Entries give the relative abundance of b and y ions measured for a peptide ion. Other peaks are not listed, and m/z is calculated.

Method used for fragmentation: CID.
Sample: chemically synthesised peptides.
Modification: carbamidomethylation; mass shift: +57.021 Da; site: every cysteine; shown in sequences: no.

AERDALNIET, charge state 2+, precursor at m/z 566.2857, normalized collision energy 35
249.108 (8)[y2] 357.188 (4)[b3] 362.192 (3)[y3] 385.693 (1)[b7^2+] 442.235 (20)[b8^2+]
466.246 (1)[y8^2+] 472.215 (2)[b4] 476.235 (6)[y4] 506.757 (100)[b9^2+] 543.252 (4)[b5]
589.319 (2)[y5] 656.336 (13)[b6] 770.379 (16)[b7] 883.463 (40)[b8] 931.484 (1)[y8]
1012.506 (5)[b9]

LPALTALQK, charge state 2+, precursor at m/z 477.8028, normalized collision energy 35
211.144 (6)[b2] 282.181 (6)[b3] 388.255 (1)[y3] 395.265 (3)[b4] 421.261 (100)[y8^2+]
459.293 (10)[y4] 496.313 (1)[b5] 560.340 (14)[y5] 567.350 (1)[b6] 673.424 (9)[y6]
744.461 (23)[y7] 808.493 (2)[b8] 841.514 (6)[y8]

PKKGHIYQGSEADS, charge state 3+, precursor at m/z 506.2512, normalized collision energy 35
221.077 (3)[y2] 226.155 (1)[b2] 331.211 (1)[b6^2+] 412.742 (3)[b7^2+] 421.157 (1)[y4]
476.772 (10)[b8^2+] 548.330 (4)[b5] 565.210 (2)[y6] 582.252 (1)[y11^2+] 613.320 (28)[b11^2+]
646.299 (1)[y12^2+] 648.838 (31)[b12^2+] 693.269 (1)[y7] 706.352 (100)[b13^2+]

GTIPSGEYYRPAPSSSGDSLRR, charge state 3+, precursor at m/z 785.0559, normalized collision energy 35
266.172 (4)[y4^2+] 531.336 (2)[y4] 615.315 (3)[y12^2+] 695.344 (100)[b13^2+] 774.898 (1)[y14^2+]
856.429 (3)[y15^2+] 920.950 (2)[y16^2+] 949.461 (2)[y17^2+] 964.481 (3)[y9] 992.977 (4)[y18^2+]
1011.974 (7)[b20^2+] 1041.504 (38)[y19^2+] 1090.024 (4)[b21^2+] 1822.824 (1)[b18]

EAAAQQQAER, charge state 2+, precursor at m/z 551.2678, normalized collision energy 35
175.119 (18)[y1] 201.087 (4)[b2] 272.124 (11)[b3] 304.162 (30)[y2] 343.161 (7)[b4]
375.199 (50)[y3] 380.191 (13)[y6^2+] 415.709 (33)[y7^2+] 451.228 (48)[y8^2+] 471.220 (12)[b5]
486.746 (2)[y9^2+] 503.257 (54)[y4] 599.278 (9)[b6] 631.316 (100)[y5] 727.337 (8)[b7]
759.374 (64)[y6] 798.374 (7)[b8] 830.411 (22)[y7] 901.449 (16)[y8] 927.417 (11)[b9]

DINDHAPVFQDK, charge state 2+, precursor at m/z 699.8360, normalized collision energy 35
229.118 (2)[b2] 262.140 (8)[y2] 343.161 (2)[b3] 367.198 (2)[y6^2+] 390.198 (5)[y3]
458.188 (4)[b4] 471.246 (18)[y8^2+] 528.759 (7)[y9^2+] 537.267 (27)[y4] 569.270 (2)[b10^2+]
585.781 (44)[y10^2+] 595.247 (29)[b5] 636.335 (3)[y5] 642.323 (51)[y11^2+] 666.284 (64)[b6]
733.388 (100)[y6] 763.337 (2)[b7] 804.425 (57)[y7] 862.405 (28)[b8] 941.484 (27)[y8]
1009.474 (15)[b9] 1056.511 (9)[y9] 1137.532 (15)[b10] 1170.554 (6)[y10] 1252.559 (13)[b11]

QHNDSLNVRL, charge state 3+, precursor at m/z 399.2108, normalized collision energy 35
132.102 (2)[y1] 248.101 (2)[b4^2+] 251.161 (16)[y4^2+] 288.203 (8)[y2] 291.617 (11)[b5^2+]
307.703 (11)[y5^2+] 348.159 (35)[b6^2+] 351.219 (2)[y6^2+] 380.168 (1)[b3] 387.271 (89)[y3]
405.180 (4)[b7^2+] 454.715 (4)[b8^2+] 495.195 (2)[b4] 501.314 (100)[y4] 532.765 (7)[b9^2+]
582.227 (18)[b5] 614.398 (6)[y5] 695.311 (6)[b6]

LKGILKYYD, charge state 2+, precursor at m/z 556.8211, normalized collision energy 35
242.186 (18)[b2] 297.108 (7)[y2] 299.208 (9)[b3] 327.239 (14)[b6^2+] 412.292 (11)[b4]
460.171 (4)[y3] 490.302 (21)[b8^2+] 500.279 (29)[y8^2+] 525.376 (17)[b5] 588.266 (12)[y4]
653.471 (9)[b6] 701.350 (30)[y5] 814.435 (7)[y6] 816.534 (10)[b7] 871.456 (100)[y7]
979.598 (4)[b8] 999.551 (1)[y8]

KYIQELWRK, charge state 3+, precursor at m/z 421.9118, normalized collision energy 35
147.113 (5)[y1] 245.150 (5)[y3^2+] 301.692 (43)[y4^2+] 303.214 (7)[y2] 331.679 (2)[b5^2+]
366.214 (24)[y5^2+] 388.221 (7)[b6^2+] 405.250 (12)[b3] 430.243 (5)[y6^2+] 486.785 (43)[y7^2+]
489.293 (33)[y3] 533.308 (5)[b4] 559.311 (17)[b8^2+] 568.317 (100)[y8^2+] 602.377 (10)[y4]
662.351 (12)[b5] 731.420 (5)[y5]

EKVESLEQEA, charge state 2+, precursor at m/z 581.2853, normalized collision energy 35
219.098 (9)[y2] 258.145 (16)[b2] 347.156 (26)[y3] 357.213 (8)[b3] 472.240 (6)[b8^2+]
476.199 (42)[y4] 486.256 (41)[b4] 516.764 (4)[y9^2+] 536.761 (100)[b9^2+] 573.288 (48)[b5]
589.283 (12)[y5] 676.315 (60)[y6] 686.372 (34)[b6] 805.357 (15)[y7] 815.415 (36)[b7]
904.426 (29)[y8] 943.473 (28)[b8] 1072.516 (2)[b9]

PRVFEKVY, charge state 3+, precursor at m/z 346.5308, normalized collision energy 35
127.584 (2)[b2^2+] 177.118 (3)[b3^2+] 182.081 (52)[y1] 250.653 (8)[b4^2+] 254.161 (34)[b2]
281.150 (9)[y2] 315.174 (26)[b5^2+] 353.230 (18)[b3] 379.221 (28)[b6^2+] 392.716 (3)[y6^2+]
409.245 (16)[y3] 428.756 (100)[b7^2+] 470.766 (32)[y7^2+] 500.298 (10)[b4] 538.287 (33)[y4]
629.341 (19)[b5] 685.356 (5)[y5] 757.436 (7)[b6]

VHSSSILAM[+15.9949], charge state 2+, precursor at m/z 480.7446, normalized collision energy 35
166.053 (43)[y1] 237.135 (55)[b2] 350.174 (39)[y3] 398.222 (8)[b8^2+] 463.258 (10)[y4]
498.231 (3)[b5] 550.291 (1)[y5] 611.315 (38)[b6] 724.355 (82)[y7] 795.436 (100)[b8]

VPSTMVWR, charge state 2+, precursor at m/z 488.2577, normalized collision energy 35
175.119 (2)[y1] 197.128 (6)[b2] 284.160 (9)[b3] 361.198 (4)[y2] 385.208 (2)[b4]
438.723 (100)[y7^2+] 460.267 (64)[y3] 516.249 (3)[b5] 591.307 (9)[y4] 615.317 (2)[b6]
692.355 (5)[y5] 779.387 (27)[y6] 876.440 (6)[y7]

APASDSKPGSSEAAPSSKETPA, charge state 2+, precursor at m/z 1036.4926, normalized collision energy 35
442.193 (11)[b5] 493.233 (2)[b11^2+] 529.225 (6)[b6] 545.293 (2)[y5] 631.299 (7)[y13^2+]
632.325 (3)[y6] 657.320 (26)[b7] 659.810 (2)[y14^2+] 708.336 (3)[y15^2+] 754.373 (2)[b8]
764.350 (1)[b17^2+] 772.384 (4)[y16^2+] 811.394 (2)[b9] 815.900 (16)[y17^2+] 816.410 (53)[y8]
828.397 (5)[b18^2+] 873.413 (3)[y18^2+] 887.447 (8)[y9] 892.919 (22)[b19^2+] 898.427 (3)[b10]
916.929 (20)[y19^2+] 943.442 (100)[b20^2+] 952.448 (10)[y20^2+] 958.484 (6)[y10] 985.458 (3)[b11]
991.969 (6)[b21^2+] 1000.974 (5)[y21^2+] 1087.527 (2)[y11] 1114.501 (7)[b12] 1174.559 (3)[y12]
1185.538 (14)[b13] 1256.575 (49)[b14] 1261.591 (1)[y13] 1318.612 (2)[y14] 1353.628 (1)[b15]
1415.665 (42)[y15] 1440.660 (3)[b16] 1527.692 (2)[b17] 1543.760 (2)[y16] 1630.792 (11)[y17]
1655.787 (2)[b18] 1784.830 (1)[b19]